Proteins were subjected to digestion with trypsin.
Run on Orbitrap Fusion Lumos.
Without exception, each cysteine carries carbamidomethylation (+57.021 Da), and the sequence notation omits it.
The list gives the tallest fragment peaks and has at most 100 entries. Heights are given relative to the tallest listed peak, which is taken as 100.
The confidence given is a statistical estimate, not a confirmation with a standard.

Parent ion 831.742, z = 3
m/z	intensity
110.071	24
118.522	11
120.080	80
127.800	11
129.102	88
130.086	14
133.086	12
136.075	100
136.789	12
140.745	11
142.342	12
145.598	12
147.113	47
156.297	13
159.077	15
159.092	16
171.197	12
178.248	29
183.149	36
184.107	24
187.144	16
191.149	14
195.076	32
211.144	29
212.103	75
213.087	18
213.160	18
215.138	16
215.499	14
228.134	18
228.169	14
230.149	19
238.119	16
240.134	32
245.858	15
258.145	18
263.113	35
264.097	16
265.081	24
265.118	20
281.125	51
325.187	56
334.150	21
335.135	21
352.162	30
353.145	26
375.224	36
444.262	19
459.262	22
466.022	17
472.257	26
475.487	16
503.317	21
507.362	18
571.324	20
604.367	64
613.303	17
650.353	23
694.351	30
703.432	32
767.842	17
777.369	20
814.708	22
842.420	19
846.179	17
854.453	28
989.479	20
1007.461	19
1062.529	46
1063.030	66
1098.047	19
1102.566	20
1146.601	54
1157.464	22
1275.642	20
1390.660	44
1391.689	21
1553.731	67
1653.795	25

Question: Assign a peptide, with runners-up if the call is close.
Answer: NPSAPLNFVYDENDDVVTKVEK
Certainty: 99%

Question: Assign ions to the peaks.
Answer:
  136.075 imm(Y)
  129.102 y1-18
  120.080 imm(F)
  212.103 b2
  1553.731 y13
  1063.030 y18^2 M+1
  604.367 y5
  325.187 int(PLN)
  1146.601 y10
  281.125 b3-18
  147.113 y1
  1062.529 y18^2
  1390.660 y12
  183.149 int(PL-28)
  375.224 y3
  703.432 y6
  195.076 b2-17
  694.351 b7
  352.162 b4-18
  211.144 int(PL)
  353.145 b4-17
  472.257 int(PLNF)
  184.107 a2
  503.317 y4
  777.369 y13^2
  1275.642 y11
  571.324 int(PLNFV)
  230.149 int(TK)
  1098.047 y19^2
  228.134 int(LN)
  258.145 y2-18
  159.077 int(SA)
  130.086 y1-17
  228.169 int(KV)

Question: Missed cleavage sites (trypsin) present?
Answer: No cut occurred after K19, so the count is 1.

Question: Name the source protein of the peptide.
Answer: Formate--tetrahydrofolate ligase (fhs, A0A2D3NBK1), residues 429 to 450.

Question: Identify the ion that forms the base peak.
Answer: What appears at m/z 136.075 is imm(Y), namely the immonium ion of tyrosine.

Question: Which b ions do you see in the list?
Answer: b2 and b7.